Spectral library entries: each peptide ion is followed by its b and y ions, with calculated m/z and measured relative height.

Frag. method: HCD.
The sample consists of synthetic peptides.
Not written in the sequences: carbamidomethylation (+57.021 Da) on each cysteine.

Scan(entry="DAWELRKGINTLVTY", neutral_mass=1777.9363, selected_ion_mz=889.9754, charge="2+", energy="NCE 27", ions={748.915: (1000, "b13++"), 799.438: (534, "b14++"), 699.380: (395, "b12++"), 283.129: (281, "y2"), 373.151: (218, "b3"), 502.193: (215, "b4"), 832.462: (181, "y14++"), 771.378: (164, "b6"), 642.838: (145, "b11++"), 899.473: (125, "b7"), 1069.579: (118, "b9"), 796.943: (79, "y13++"), 592.315: (75, "b10++"), 1183.622: (69, "b10"), 382.197: (64, "y3"), 615.277: (60, "b5"), 182.081: (54, "y1"), 956.495: (51, "b8"), 187.071: (48, "b2"), 1008.572: (47, "y9"), 1397.754: (40, "b12"), 1164.674: (40, "y10"), 1284.670: (32, "b11"), 639.382: (26, "y11++"), 535.293: (23, "b9++"), 1277.758: (22, "y11"), 703.904: (19, "y12++"), 1496.822: (18, "b13"), 596.329: (15, "y5"), 495.281: (14, "y4"), 823.456: (13, "y7"), 1406.800: (13, "y12"), 710.372: (13, "y6")})

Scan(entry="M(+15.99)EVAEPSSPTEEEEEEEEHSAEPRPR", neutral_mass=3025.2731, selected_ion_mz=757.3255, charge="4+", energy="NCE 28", ions={376.154: (1000, "b3"), 817.690: (824, "y21+++"), 727.317: (736, "y18+++"), 277.085: (611, "b2"), 576.233: (535, "b5"), 1090.472: (384, "y18++"), 447.191: (296, "b4"), 862.380: (201, "y14++"), 263.166: (197, "y4++"), 797.858: (197, "y13++"), 926.901: (193, "y15++"), 756.328: (179, "y19+++"), 991.422: (160, "y16++"), 733.337: (160, "y12++"), 1041.946: (146, "y17++"), 525.326: (138, "y4"), 668.816: (116, "y11++"), 1226.031: (115, "y21++"), 1133.988: (110, "y19++"), 847.350: (107, "b8"), 1177.504: (87, "y20++"), 475.252: (83, "y8++"), 604.294: (80, "y10++"), 539.773: (55, "y9++"), 760.318: (43, "b7"), 618.270: (36, "y15+++"), 406.722: (32, "y7++"), 272.172: (27, "y2"), 673.286: (22, "b6"), 694.966: (22, "y17+++"), 860.704: (21, "y22+++"), 575.255: (19, "y14+++"), 661.284: (19, "y16+++"), 175.119: (15, "y1"), 532.241: (14, "y13+++"), 327.688: (14, "y5++"), 785.339: (12, "y20+++"), 1174.493: (11, "b11"), 1045.451: (10, "b10"), 363.206: (10, "y6++"), 949.496: (9, "y8"), 884.383: (7, "y23+++"), 446.213: (6, "y11+++"), 403.199: (5, "y10+++"), 317.170: (4, "y8+++")})

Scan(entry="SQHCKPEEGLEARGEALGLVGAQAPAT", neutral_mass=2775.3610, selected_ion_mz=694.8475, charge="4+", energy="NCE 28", ions={288.155: (1000, "y3"), 1032.002: (790, "b19++"), 975.460: (748, "b18++"), 650.643: (356, "b18+++"), 740.367: (277, "b21+++"), 1081.537: (259, "b20++"), 688.337: (209, "b19+++"), 1145.566: (170, "b22++"), 1110.047: (162, "b21++"), 830.412: (154, "b24+++"), 359.193: (133, "y4"), 721.360: (107, "b20+++"), 946.950: (86, "b17++"), 890.408: (82, "b16++"), 641.282: (60, "b5"), 191.103: (47, "y2"), 631.635: (45, "b17+++"), 513.187: (39, "b4"), 353.157: (39, "b3"), 806.733: (36, "b23+++"), 120.066: (34, "y1"), 854.889: (31, "b15++"), 216.098: (24, "b2"), 764.046: (24, "b22+++"), 593.941: (18, "b16+++"), 1132.598: (16, "y23++"), 790.368: (15, "b14++"), 1209.595: (15, "b23++")})

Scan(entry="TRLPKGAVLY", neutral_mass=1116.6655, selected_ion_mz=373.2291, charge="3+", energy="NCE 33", ions={182.081: (1000, "y1"), 596.388: (365, "b5"), 371.240: (317, "b3"), 362.727: (315, "b7++"), 724.446: (260, "b7"), 258.156: (204, "b2"), 653.409: (125, "b6"), 327.208: (96, "b6++"), 412.261: (59, "b8++"), 823.515: (56, "b8"), 468.293: (46, "b4")})

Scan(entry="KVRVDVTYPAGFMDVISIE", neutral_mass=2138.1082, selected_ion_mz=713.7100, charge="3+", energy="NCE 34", ions={790.401: (1000, "b14++"), 148.060: (614, "y1"), 261.145: (407, "y2"), 961.547: (357, "b8"), 667.367: (349, "b12++"), 839.935: (344, "b15++"), 593.833: (201, "b11++"), 481.277: (125, "b8++"), 565.322: (112, "b10++"), 348.177: (97, "y3"), 732.887: (90, "b13++"), 798.483: (86, "b7"), 939.993: (66, "b17++"), 697.436: (65, "b6"), 598.367: (61, "b5"), 896.477: (50, "b16++"), 1129.636: (47, "b10"), 1186.658: (45, "b11"), 529.803: (39, "b9++"), 1333.726: (22, "b12"), 399.745: (22, "b7++"), 461.261: (17, "y4"), 384.272: (15, "b3")})

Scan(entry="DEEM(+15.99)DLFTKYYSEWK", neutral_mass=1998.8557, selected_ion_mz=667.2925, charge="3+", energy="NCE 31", ions={245.077: (1000, "b2"), 878.400: (979, "y13++"), 333.192: (801, "y2"), 875.393: (716, "y6"), 740.361: (545, "y11++"), 813.879: (542, "y12++"), 626.306: (488, "y9++"), 712.330: (478, "y5"), 549.267: (464, "y4"), 1104.536: (326, "y8"), 682.848: (302, "y10++"), 147.113: (263, "y1"), 552.772: (235, "y8++"), 1003.488: (212, "y7"), 1251.604: (195, "y9"), 502.248: (167, "y7++"), 462.235: (78, "y3"), 636.182: (68, "b5"), 1479.715: (34, "y11"), 749.266: (30, "b6"), 942.922: (25, "y14++"), 521.155: (23, "b4"), 438.200: (18, "y6++")})

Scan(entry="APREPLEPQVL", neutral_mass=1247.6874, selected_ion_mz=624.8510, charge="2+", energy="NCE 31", ions={793.420: (1000, "b7"), 1018.532: (315, "b9"), 509.769: (178, "b9++"), 456.282: (146, "y4"), 664.378: (132, "b6"), 445.740: (112, "b8++"), 559.304: (86, "b10++"), 231.170: (74, "y2"), 454.241: (71, "b4"), 397.214: (56, "b7++"), 132.102: (26, "y1"), 890.473: (20, "b8"), 551.294: (15, "b5"), 169.097: (12, "b2")})

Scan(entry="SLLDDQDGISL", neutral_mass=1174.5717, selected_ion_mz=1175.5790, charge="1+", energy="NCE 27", ions={844.368: (1000, "b8"), 957.452: (966, "b9"), 787.347: (461, "b7"), 1044.484: (373, "b10"), 672.320: (328, "b6"), 429.234: (306, "b4"), 201.123: (217, "b2"), 544.261: (207, "b5"), 314.207: (163, "b3"), 632.325: (144, "y6")})

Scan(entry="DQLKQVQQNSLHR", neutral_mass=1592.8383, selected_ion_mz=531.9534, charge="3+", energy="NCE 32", ions={244.093: (1000, "b2"), 626.337: (840, "y5"), 512.294: (612, "y4"), 754.395: (610, "y6"), 675.884: (537, "y11++"), 619.342: (460, "y10++"), 712.399: (376, "b6"), 613.330: (349, "b5"), 175.119: (347, "y1"), 425.262: (311, "y3"), 312.178: (263, "y2"), 882.454: (185, "y7"), 357.177: (161, "b3"), 840.457: (128, "b7"), 485.272: (126, "b4"), 420.732: (105, "b7++"), 555.294: (92, "y9++"), 981.522: (81, "y8"), 313.672: (77, "y5++"), 491.265: (63, "y8++"), 356.703: (62, "b6++"), 256.651: (57, "y4++"), 377.701: (54, "y6++"), 307.169: (52, "b5++"), 441.731: (51, "y7++"), 484.762: (51, "b8++"), 1109.581: (48, "y9"), 156.593: (41, "y2++"), 243.140: (35, "b4++"), 213.135: (30, "y3++"), 541.783: (26, "b9++"), 585.299: (19, "b10++"), 968.516: (17, "b8")})

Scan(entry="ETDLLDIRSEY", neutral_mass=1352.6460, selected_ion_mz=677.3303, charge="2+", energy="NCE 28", ions={782.368: (1000, "y6"), 895.452: (657, "y7"), 667.341: (481, "y5"), 346.124: (321, "b3"), 554.257: (301, "y4"), 1123.563: (225, "y9"), 459.209: (162, "b4"), 182.081: (131, "y1"), 1008.536: (125, "y8"), 231.098: (108, "b2"), 572.293: (54, "b5"), 1172.579: (38, "b10"), 687.320: (33, "b6"), 956.505: (29, "b8"), 398.156: (19, "y3"), 448.230: (16, "y7++"), 1043.537: (14, "b9"), 504.772: (14, "y8++"), 1224.611: (12, "y10"), 586.793: (11, "b10++"), 800.404: (6, "b7"), 612.809: (5, "y10++"), 522.272: (5, "b9++"), 562.285: (3, "y9++")})

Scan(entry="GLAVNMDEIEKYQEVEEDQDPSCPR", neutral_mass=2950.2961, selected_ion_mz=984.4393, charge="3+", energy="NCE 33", ions={616.287: (1000, "y5"), 1232.485: (144, "y10"), 859.373: (123, "y7"), 272.172: (113, "y2"), 1103.442: (104, "y9"), 974.400: (97, "y8"), 731.314: (91, "y6"), 1331.553: (73, "y11"), 1460.596: (55, "y12"), 1751.718: (38, "y14"), 341.218: (35, "b4"), 519.234: (34, "y4"), 242.150: (32, "b3"), 432.202: (29, "y3"), 1588.654: (28, "y13"), 175.119: (28, "y1"), 171.113: (24, "b2"), 940.410: (22, "y15++"), 455.261: (21, "b5"), 586.302: (21, "b6"), 308.647: (20, "y5++"), 1183.508: (19, "y19++"), 830.371: (18, "b8"), 1306.050: (17, "y21++"), 701.329: (17, "b7"), 1072.498: (16, "b10"), 943.455: (16, "b9"), 1125.995: (10, "y18++"), 1363.656: (9, "b12"), 1620.757: (9, "b14"), 1249.028: (9, "y20++"), 1491.715: (8, "b13"), 1061.473: (8, "y17++"), 1879.813: (7, "y15"), 1200.593: (7, "b11"), 989.459: (7, "b17++"), 810.882: (7, "b14++"), 1004.931: (7, "y16++")})